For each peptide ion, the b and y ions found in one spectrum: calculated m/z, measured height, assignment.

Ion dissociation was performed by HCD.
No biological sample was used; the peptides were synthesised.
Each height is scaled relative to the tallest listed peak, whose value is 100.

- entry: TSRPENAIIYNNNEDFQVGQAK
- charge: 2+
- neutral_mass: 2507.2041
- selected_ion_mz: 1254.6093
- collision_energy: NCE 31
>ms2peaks
147.11 = 9 "y1+"
218.15 = 25 "y2+"
345.19 = 26 "b3+"
346.21 = 12 "y3+"
403.23 = 100 "y4+"
442.24 = 1 "b4+"
502.30 = 49 "y5+"
571.28 = 15 "b5+"
630.36 = 16 "y6+"
685.33 = 9 "b6+"
687.34 = 2 "b12++"
756.36 = 14 "b7+"
777.43 = 42 "y7+"
808.89 = 2 "b14++"
866.40 = 4 "b15++"
869.45 = 47 "b8+"
892.45 = 12 "y8+"
939.93 = 4 "b16++"
982.53 = 63 "b9+"
1003.96 = 2 "b17++"
1021.49 = 5 "y9+"
1053.50 = 3 "b18++"
1082.01 = 2 "b19++"
1082.52 = 2 "y19++"
1135.54 = 5 "y10+"
1145.59 = 29 "b10+"
1146.04 = 1 "b20++"
1160.57 = 2 "y20++"
1204.09 = 1 "y21++"
1249.58 = 7 "y11+"
1259.64 = 13 "b11+"
1363.62 = 11 "y12+"
1373.68 = 9 "b12+"
1487.72 = 6 "b13+"
1526.69 = 15 "y13+"
1616.77 = 9 "b14+"
1639.77 = 7 "y14+"
1731.79 = 24 "b15+"
1752.86 = 2 "y15+"
1823.89 = 1 "y16+"
1878.86 = 5 "b16+"
1937.94 = 1 "y17+"

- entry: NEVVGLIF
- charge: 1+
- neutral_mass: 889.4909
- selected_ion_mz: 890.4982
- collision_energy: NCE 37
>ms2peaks
166.09 = 1 "y1+"
244.09 = 100 "b2+"
279.17 = 4 "y2+"
343.16 = 64 "b3+"
442.23 = 2 "b4+"
499.25 = 6 "b5+"
612.34 = 2 "b6+"

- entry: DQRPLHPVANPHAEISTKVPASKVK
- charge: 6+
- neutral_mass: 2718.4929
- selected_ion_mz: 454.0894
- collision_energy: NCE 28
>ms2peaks
147.11 = 17 "y1+"
231.16 = 8 "y4++"
246.18 = 19 "y2+"
315.20 = 100 "y6++"
364.74 = 14 "y7++"
374.20 = 66 "b6++"
374.28 = 8 "y3+"
400.19 = 8 "b3+"
428.78 = 7 "y8++"
453.27 = 7 "y13+++"
454.91 = 10 "b12+++"
461.31 = 42 "y4+"
472.26 = 8 "b8++"
478.58 = 12 "b13+++"
479.31 = 5 "y9++"
498.96 = 8 "y14+++"
507.78 = 15 "b9++"
521.60 = 62 "b14+++"
522.82 = 27 "y10++"
531.31 = 10 "y15+++"
532.35 = 18 "y5+"
559.29 = 18 "b15+++"
564.80 = 33 "b10++"
579.37 = 16 "y11++"
588.30 = 14 "b16+++"
593.00 = 5 "y17+++"
610.33 = 78 "b5+"
613.33 = 7 "b11++"
629.40 = 87 "y6+"
664.69 = 5 "b18+++"
728.47 = 10 "y7+"
747.39 = 47 "b6+"
838.44 = 5 "b15++"

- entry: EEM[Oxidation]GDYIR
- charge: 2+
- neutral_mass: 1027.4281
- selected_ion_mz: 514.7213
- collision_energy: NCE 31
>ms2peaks
175.12 = 33 "y1+"
259.09 = 5 "b2+"
288.20 = 18 "y2+"
385.68 = 12 "y6++"
451.27 = 54 "y3+"
566.29 = 18 "y4+"
623.31 = 100 "y5+"
770.35 = 19 "y6+"
899.39 = 1 "y7+"

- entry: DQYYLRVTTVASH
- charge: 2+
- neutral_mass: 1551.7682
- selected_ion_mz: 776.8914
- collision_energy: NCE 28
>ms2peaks
156.08 = 100 "y1+"
243.11 = 61 "y2+"
244.09 = 18 "b2+"
314.15 = 36 "y3+"
407.16 = 8 "b3+"
413.21 = 7 "y4+"
420.21 = 1 "b6++"
469.74 = 1 "b7++"
492.29 = 1 "y9++"
514.26 = 6 "y5+"
520.26 = 1 "b8++"
570.22 = 2 "b4+"
570.79 = 2 "b9++"
573.82 = 3 "y10++"
615.31 = 4 "y6+"
620.32 = 2 "b10++"
655.35 = 6 "y11++"
655.84 = 5 "b11++"
683.30 = 1 "b5+"
699.36 = 1 "b12++"
714.38 = 2 "y7+"
719.38 = 26 "y12++"
839.40 = 3 "b6+"
870.48 = 3 "y8+"
938.47 = 3 "b7+"
983.56 = 3 "y9+"
1039.52 = 4 "b8+"
1140.57 = 6 "b9+"
1146.63 = 4 "y10+"
1239.64 = 17 "b10+"
1309.69 = 4 "y11+"
1310.67 = 28 "b11+"
1397.71 = 33 "b12+"

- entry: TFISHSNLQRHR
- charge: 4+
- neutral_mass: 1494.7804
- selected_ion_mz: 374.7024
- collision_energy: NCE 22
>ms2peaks
175.12 = 12 "y1+"
249.12 = 8 "b2+"
293.65 = 1 "b5++"
312.18 = 1 "y2+"
349.86 = 22 "y8+++"
378.87 = 39 "y9+++"
412.24 = 4 "y6++"
416.56 = 100 "y10+++"
455.75 = 20 "y7++"
465.58 = 51 "y11+++"
524.28 = 20 "y8++"
567.80 = 62 "y9++"
596.34 = 1 "y4+"
624.34 = 3 "y10++"

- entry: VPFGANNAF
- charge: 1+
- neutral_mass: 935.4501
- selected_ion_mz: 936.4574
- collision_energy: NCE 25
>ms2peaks
197.13 = 9 "b2+"
344.20 = 6 "b3+"
351.17 = 3 "y3+"
401.22 = 11 "b4+"
465.21 = 5 "y4+"
472.26 = 36 "b5+"
536.25 = 4 "y5+"
586.30 = 38 "b6+"
593.27 = 18 "y6+"
700.34 = 55 "b7+"
740.34 = 17 "y7+"
771.38 = 100 "b8+"
837.39 = 90 "y8+"

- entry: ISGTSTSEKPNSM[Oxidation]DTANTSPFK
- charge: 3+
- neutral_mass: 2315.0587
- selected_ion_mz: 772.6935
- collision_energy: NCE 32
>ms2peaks
147.11 = 15 "y1+"
201.12 = 63 "b2+"
258.14 = 18 "b3+"
294.18 = 13 "y2+"
359.19 = 10 "b4+"
391.23 = 100 "y3+"
446.22 = 6 "b5+"
478.27 = 24 "y4+"
579.31 = 13 "y5+"
693.36 = 20 "y6+"
713.32 = 17 "y13++"
764.39 = 19 "y7+"
777.37 = 22 "y14++"
841.89 = 6 "y15++"
865.44 = 24 "y8+"
885.40 = 20 "y16++"
935.93 = 16 "y17++"
979.44 = 25 "y18++"
980.47 = 30 "y9+"
1029.97 = 5 "y19++"
1058.48 = 20 "y20++"
1101.99 = 30 "y21++"
1127.50 = 5 "y10+"
1214.54 = 6 "y11+"
1328.58 = 4 "y12+"
1425.63 = 51 "y13+"
1553.73 = 2 "y14+"

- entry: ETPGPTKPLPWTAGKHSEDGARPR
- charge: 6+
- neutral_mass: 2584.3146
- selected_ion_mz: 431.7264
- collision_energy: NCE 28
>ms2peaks
175.12 = 7 "y1+"
231.10 = 6 "b2+"
278.67 = 43 "y5++"
336.18 = 17 "y6++"
342.17 = 23 "y9+++"
403.87 = 18 "y11+++"
427.55 = 79 "y12+++"
444.22 = 31 "y8++"
461.24 = 100 "y13+++"
512.75 = 43 "y9++"
523.26 = 21 "y14+++"
555.61 = 66 "y15+++"
605.31 = 27 "y11++"
640.83 = 21 "y12++"
691.35 = 16 "y13++"
784.39 = 8 "y14++"

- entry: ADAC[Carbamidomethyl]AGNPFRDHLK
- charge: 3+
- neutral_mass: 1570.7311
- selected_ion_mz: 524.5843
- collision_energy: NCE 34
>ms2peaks
147.11 = 43 "y1+"
187.07 = 65 "b2+"
258.11 = 14 "b3+"
260.20 = 17 "y2+"
397.26 = 18 "y3+"
456.76 = 17 "y7++"
513.78 = 8 "y8++"
542.29 = 55 "y9++"
577.81 = 100 "y10++"
657.82 = 68 "y11++"
693.34 = 78 "y12++"
750.85 = 34 "y13++"
912.51 = 17 "y7+"
1083.57 = 7 "y9+"
1154.61 = 6 "y10+"